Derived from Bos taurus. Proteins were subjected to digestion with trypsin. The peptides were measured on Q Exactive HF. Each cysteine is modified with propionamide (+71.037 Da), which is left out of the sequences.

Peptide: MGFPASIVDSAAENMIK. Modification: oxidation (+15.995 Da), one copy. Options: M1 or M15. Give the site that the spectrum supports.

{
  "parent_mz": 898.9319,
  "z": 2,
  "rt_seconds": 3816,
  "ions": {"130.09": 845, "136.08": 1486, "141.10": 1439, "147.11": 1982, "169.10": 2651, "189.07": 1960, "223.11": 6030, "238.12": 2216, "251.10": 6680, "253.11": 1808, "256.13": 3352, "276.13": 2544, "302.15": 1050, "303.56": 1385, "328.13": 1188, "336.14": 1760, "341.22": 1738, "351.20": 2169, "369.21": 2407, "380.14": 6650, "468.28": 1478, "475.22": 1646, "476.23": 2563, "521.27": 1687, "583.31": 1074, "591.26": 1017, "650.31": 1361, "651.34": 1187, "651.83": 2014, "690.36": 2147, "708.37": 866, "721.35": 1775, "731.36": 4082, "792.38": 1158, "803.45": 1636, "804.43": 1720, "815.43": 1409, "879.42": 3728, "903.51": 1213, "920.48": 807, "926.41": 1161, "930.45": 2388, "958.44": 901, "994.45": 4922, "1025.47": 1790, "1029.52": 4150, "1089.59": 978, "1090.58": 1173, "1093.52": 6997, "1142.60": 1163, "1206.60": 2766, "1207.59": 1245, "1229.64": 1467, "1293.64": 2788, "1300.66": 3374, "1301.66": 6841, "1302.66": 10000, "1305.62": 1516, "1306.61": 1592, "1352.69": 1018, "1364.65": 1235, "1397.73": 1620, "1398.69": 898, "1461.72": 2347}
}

Assigned site M15: MGFPASIVDSAAENM(ox)IK. Localization to M15 is in line with y14 2+ at 731.36, y9 at 994.45 and y10 at 1093.52; localization to M1 is not.

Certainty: firm
Marked peaks: 130.09 is y1-NH3, 147.11 is y1, 189.07 is b2, 238.12 is int(PAS-H2O), 256.13 is int(PAS), 302.15 is int(GFP), 336.14 is b3, 369.21 is int(PASI), 468.28 is int(PASIV), 521.27 is y4, 583.31 is int(PASIVD), 591.26 is b6, 650.31 is y5, 721.35 is y6, 731.36 is y14 2+, 792.38 is y7, 815.43 is y8-CH4SO, 879.42 is y8, 930.45 is y9-CH4SO, 994.45 is y9, 1029.52 is y10-CH4SO, 1093.52 is y10, 1142.60 is y11-CH4SO, 1206.60 is y11, 1229.64 is y12-CH4SO, 1293.64 is y12, 1461.72 is y14